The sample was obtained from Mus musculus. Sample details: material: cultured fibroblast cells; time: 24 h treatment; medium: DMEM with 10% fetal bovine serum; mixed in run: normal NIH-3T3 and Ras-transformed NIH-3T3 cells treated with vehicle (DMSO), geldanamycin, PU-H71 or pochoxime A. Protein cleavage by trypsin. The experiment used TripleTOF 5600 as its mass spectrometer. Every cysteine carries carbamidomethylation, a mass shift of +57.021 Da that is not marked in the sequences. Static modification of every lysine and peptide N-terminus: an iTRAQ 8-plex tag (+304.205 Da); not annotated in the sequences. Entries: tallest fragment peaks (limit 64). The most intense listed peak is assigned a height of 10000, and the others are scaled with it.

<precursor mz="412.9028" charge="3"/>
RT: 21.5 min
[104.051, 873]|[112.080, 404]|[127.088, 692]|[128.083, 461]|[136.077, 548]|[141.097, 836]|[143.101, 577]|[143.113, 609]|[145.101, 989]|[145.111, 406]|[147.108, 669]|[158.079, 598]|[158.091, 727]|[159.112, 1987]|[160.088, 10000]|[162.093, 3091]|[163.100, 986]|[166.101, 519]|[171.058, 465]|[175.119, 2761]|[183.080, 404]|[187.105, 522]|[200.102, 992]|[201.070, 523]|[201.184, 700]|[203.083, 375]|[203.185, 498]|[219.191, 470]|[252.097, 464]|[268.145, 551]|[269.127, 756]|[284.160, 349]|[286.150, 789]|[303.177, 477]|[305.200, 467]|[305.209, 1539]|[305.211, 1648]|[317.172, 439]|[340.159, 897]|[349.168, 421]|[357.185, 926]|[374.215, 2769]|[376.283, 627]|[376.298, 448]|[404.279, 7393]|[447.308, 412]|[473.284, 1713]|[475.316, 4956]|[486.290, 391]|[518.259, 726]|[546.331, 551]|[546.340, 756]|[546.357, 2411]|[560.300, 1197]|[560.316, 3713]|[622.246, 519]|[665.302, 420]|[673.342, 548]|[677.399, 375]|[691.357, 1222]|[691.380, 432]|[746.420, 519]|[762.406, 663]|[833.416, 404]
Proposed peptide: VAAMSVAQR
ID confidence: 99%
Could also be: none close
Molecular formula: C45[13C]7H93N16[15N]O15S | Mass error: -7.9 ppm | Share of listed intensity explained: 49% | Protein match: ATP-dependent RNA helicase DHX15 (Dhx15, O35286) | Taxon: Mus musculus | Precursor neutral mass: 1235.687 Da
Identified fragments:
[104.051, 873] imm M|[112.080, 404] unassigned|[127.088, 692] unassigned|[128.083, 461] unassigned|[136.077, 548] unassigned|[141.097, 836] unassigned|[143.101, 577] unassigned|[143.113, 609] unassigned|[145.101, 989] unassigned|[145.111, 406] unassigned|[147.108, 669] unassigned|[158.079, 598] unassigned|[158.091, 727] y1-NH3|[159.112, 1987] unassigned|[160.088, 10000] unassigned|[162.093, 3091] unassigned|[163.100, 986] unassigned|[166.101, 519] unassigned|[171.058, 465] unassigned|[175.119, 2761] y1|[183.080, 404] unassigned|[187.105, 522] unassigned|[200.102, 992] int(AQ)|[201.070, 523] unassigned|[201.184, 700] unassigned|[203.083, 375] int(AM)|[203.185, 498] unassigned|[219.191, 470] unassigned|[252.097, 464] unassigned|[268.145, 551] unassigned|[269.127, 756] unassigned|[284.160, 349] unassigned|[286.150, 789] y2-NH3|[303.177, 477] y2|[305.200, 467] unassigned|[305.209, 1539] unassigned|[305.211, 1648] tag ion|[317.172, 439] unassigned|[340.159, 897] unassigned|[349.168, 421] unassigned|[357.185, 926] y3-NH3|[374.215, 2769] y3|[376.283, 627] a1|[376.298, 448] unassigned|[404.279, 7393] b1|[447.308, 412] unassigned|[473.284, 1713] y4|[475.316, 4956] b2|[486.290, 391] unassigned|[518.259, 726] unassigned|[546.331, 551] unassigned|[546.340, 756] unassigned|[546.357, 2411] b3|[560.300, 1197] unassigned|[560.316, 3713] y5|[622.246, 519] unassigned|[665.302, 420] unassigned|[673.342, 548] y6-H2O|[677.399, 375] b4|[691.357, 1222] y6|[691.380, 432] unassigned|[746.420, 519] b5-H2O|[762.406, 663] y7|[833.416, 404] y8